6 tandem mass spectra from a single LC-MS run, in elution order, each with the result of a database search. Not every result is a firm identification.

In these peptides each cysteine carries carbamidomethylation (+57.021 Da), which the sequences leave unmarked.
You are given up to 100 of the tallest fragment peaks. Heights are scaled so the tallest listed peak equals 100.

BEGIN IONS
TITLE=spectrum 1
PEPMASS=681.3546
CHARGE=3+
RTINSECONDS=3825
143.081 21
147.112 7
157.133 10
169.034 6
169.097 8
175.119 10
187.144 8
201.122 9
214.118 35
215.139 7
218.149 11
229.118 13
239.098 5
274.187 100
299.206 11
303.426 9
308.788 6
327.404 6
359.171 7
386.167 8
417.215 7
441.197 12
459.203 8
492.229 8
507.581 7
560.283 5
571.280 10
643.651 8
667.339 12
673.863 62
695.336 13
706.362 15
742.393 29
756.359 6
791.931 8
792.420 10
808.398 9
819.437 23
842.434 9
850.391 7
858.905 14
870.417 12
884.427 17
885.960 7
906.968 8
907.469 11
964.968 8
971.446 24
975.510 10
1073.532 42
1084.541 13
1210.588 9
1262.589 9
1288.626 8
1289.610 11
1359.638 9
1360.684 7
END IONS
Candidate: LDETVHPFATTINRGDVR with an M+1 precursor
Confidence in the match: good
Modifications: none
Theoretical neutral mass: 2040.0389 Da
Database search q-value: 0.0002
Protein's organism: Bacillus atrophaeus
Order not fixed by the main ion series: L1-D2, P7-D16
Ions assigned: 274.187 -> y2; 673.863 -> y12 2+; 742.393 -> y13 2+; 884.427 -> b16 2+; 695.336 -> b6; 229.118 -> b2; 441.197 -> b4-H2O; 667.339 -> a6; 907.469 -> y16 2+ isotope; 175.119 -> y1; 842.434 -> y15 2+; 201.122 -> a2; 459.203 -> b4; 906.968 -> y16 2+; 791.931 -> y14 2+; 417.215 -> int. PFAT

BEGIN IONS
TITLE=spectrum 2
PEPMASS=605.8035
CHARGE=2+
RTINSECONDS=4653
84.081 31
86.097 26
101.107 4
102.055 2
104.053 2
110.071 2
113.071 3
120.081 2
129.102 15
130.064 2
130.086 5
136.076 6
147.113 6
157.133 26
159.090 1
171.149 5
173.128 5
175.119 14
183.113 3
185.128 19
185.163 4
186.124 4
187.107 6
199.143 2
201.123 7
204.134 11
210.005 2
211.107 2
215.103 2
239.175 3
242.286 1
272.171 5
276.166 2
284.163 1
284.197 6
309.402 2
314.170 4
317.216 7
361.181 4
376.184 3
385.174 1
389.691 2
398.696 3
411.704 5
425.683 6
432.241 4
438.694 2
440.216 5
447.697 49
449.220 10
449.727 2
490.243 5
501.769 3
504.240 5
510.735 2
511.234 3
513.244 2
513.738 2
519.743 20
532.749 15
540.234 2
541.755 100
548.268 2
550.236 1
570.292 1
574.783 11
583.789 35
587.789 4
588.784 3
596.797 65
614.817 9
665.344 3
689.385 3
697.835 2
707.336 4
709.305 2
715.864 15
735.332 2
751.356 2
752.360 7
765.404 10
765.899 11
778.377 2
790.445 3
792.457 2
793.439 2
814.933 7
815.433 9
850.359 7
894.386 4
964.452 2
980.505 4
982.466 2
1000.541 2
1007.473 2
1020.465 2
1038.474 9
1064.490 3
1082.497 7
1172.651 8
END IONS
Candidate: not identified

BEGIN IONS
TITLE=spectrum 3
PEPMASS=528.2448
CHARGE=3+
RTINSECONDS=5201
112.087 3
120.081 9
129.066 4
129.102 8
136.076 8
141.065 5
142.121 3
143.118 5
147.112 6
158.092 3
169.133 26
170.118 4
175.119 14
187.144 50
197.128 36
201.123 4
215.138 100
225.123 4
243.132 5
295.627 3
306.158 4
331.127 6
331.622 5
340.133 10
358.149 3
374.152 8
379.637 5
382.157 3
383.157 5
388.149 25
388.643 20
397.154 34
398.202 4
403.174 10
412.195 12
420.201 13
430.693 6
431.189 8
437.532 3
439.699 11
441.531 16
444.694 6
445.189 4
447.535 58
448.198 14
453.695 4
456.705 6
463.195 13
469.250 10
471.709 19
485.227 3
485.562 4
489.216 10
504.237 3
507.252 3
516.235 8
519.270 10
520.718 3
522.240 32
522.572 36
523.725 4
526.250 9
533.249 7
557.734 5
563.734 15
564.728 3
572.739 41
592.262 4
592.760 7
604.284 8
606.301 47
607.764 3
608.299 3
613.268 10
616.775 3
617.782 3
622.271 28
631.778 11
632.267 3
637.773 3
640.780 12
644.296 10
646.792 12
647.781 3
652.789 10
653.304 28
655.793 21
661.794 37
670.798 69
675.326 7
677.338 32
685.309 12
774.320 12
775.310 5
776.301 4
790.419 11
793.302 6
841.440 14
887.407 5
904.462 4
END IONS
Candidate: ELPVSDNIASVNMR with a calcium ion in place of two protons (+37.947 Da) (unlocalised)
Confidence in the match: good
Protein's organism: Bacillus atrophaeus
Ions assigned: 215.138 -> a2; 670.798 -> y12 2+; 447.535 -> y12 3+; 606.301 -> y5; 572.739 -> y10 2+; 661.794 -> y12-H2O 2+; 522.572 -> prec-NH3 3+; 197.128 -> int. PV; 522.240 -> prec-H2O 3+; 677.338 -> y6; 622.271 -> y11 2+; 169.133 -> int. PV-CO; 563.734 -> y10-H2O 2+; 175.119 -> y1; 420.201 -> y3; 790.419 -> y7; 613.268 -> y11-H2O 2+; 403.174 -> y3-NH3; 519.270 -> y4; 793.302 -> b7; 243.132 -> b2; 225.123 -> b2-H2O; 904.462 -> y8; 485.562 -> y13 3+ isotope; 306.158 -> y2; 485.227 -> y13 3+; 112.087 -> imm R-NH3; 158.092 -> y1-NH3

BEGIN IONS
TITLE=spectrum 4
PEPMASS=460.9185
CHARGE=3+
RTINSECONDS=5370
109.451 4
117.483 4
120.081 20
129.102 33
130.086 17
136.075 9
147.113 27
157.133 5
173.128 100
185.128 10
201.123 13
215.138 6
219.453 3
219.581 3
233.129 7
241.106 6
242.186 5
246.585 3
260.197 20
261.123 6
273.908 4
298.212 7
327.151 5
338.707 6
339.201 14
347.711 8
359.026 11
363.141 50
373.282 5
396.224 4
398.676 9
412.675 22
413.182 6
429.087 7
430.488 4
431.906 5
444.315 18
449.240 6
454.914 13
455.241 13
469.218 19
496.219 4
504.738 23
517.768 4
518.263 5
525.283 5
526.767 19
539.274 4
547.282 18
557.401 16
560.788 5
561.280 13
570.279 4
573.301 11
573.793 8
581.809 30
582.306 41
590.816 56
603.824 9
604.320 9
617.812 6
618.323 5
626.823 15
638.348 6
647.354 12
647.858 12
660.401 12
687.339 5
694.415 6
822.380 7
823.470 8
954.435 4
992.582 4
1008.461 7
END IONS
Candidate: no reliable match

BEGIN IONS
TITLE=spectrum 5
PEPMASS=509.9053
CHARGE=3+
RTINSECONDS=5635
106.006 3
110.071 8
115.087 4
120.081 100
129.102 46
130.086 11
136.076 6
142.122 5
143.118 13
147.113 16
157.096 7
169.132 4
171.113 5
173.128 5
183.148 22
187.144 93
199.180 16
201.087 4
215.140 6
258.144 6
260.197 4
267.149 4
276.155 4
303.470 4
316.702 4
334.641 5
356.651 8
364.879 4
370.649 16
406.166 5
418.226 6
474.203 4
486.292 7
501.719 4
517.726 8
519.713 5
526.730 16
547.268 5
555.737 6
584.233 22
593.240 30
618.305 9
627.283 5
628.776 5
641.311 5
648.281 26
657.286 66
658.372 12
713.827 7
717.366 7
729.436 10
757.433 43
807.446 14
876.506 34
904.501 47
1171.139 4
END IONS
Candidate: TIGGFPEAVAEAAEK + a calcium ion in place of two protons (+37.947 Da) (site open)
Confidence in the match: good
Protein's organism: Bacillus atrophaeus
Ions assigned: 120.081 -> imm F; 187.144 -> a2; 657.286 -> y13 2+; 129.102 -> y1-H2O; 648.281 -> y13-H2O 2+; 526.730 -> y10 2+; 147.113 -> y1; 143.118 -> int. IG-CO; 130.086 -> y1-NH3; 618.305 -> y6; 517.726 -> y10-H2O 2+; 717.366 -> y7; 713.827 -> y14 2+; 418.226 -> y4; 258.144 -> y2-H2O; 215.140 -> b2; 547.268 -> y5; 628.776 -> y12 2+; 171.113 -> int. IG; 276.155 -> y2; 201.087 -> int. AE

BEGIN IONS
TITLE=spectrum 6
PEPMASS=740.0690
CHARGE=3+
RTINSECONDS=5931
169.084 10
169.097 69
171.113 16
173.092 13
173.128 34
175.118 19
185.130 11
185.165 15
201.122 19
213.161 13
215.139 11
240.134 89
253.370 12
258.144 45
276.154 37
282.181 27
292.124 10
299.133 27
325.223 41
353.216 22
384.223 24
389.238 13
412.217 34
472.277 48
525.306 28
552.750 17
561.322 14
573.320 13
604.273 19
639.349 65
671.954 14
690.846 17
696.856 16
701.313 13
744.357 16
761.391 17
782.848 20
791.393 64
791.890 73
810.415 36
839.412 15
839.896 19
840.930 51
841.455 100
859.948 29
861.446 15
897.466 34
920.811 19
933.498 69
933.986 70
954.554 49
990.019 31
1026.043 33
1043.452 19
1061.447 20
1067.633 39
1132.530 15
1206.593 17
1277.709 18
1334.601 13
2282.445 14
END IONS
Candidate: APAIFVVQN[Deamidated]NRYAISTPVEK
Confidence in the match: good
Competing matches: APAIFVVQNN[Deamidated]RYAISTPVEK - speculative
Positional isomers that this scan does not fully resolve.
Modifications: deamidation on N9
Theoretical neutral mass: 2217.1794 Da
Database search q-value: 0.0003
Protein's organism: Bacillus atrophaeus
Order not fixed by the main ion series: A1-P2, V7-Q8, N10-S15, P17-V18, E19-K20
Ions assigned under the best match: 240.134 -> b3; 933.498 -> y16 2+; 169.097 -> b2; 639.349 -> y11 2+; 472.277 -> y4; 258.144 -> y2-H2O; 325.223 -> a4; 276.154 -> y2; 810.415 -> y14 2+; 990.019 -> y17 2+; 859.948 -> y15 2+; 282.181 -> int. PAI; 353.216 -> b4; 1277.709 -> y11; 696.856 -> y12 2+; 573.320 -> y5

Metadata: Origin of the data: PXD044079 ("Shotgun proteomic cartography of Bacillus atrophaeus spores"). The sample comes from Bacillus atrophaeus ATCC 9372. Shotgun proteomics was used to catalogue the proteome of Bacillus atrophaeus spores, a biological indicator used to test decontamination procedures. Four spore protein samples were analysed. Experimental condition: strain: ATCC 9372; material: spores; extract: SDS-PAGE single band, trypsin digest. Proteolysis was carried out with trypsin. Instrument = Q Exactive HF.